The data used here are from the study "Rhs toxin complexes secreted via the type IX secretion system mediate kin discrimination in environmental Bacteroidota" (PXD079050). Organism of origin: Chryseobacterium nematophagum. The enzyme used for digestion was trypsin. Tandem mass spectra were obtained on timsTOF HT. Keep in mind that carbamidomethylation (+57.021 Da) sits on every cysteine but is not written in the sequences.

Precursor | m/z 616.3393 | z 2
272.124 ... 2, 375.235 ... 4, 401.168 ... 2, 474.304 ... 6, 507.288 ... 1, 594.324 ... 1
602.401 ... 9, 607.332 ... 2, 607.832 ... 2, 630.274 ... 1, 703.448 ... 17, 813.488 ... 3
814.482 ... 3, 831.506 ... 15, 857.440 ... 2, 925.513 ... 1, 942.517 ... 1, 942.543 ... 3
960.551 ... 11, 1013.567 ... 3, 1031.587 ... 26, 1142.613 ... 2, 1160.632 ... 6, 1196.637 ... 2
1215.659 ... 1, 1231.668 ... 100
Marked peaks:
mz,ion
375.235,y3
474.304,y4
602.401,y5
703.448,y6
831.506,y7
960.551,y8
1031.587,y9
1160.632,y10
272.124,b3
401.168,b4
630.274,b6
857.440,b8
813.488,y7-H2O
814.482,y7-NH3
942.543,y8-H2O
1013.567,y9-H2O
507.288,y9-H2O++
1142.613,y10-H2O
607.332,p-H2O++
1231.668,p
607.832,p-H2O++ M+1
Call: AEAEQTKVTVR (99%)
PTMs: none
Calculated mass: 1230.6568 Da
Mass error: +5.9 ppm
Backbone bonds with an ion: 8 of 10
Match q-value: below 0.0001
Protein's organism: Chryseobacterium nematophagum
Observed mass: 1230.664 Da
Residues the ladder does not order: T9-R11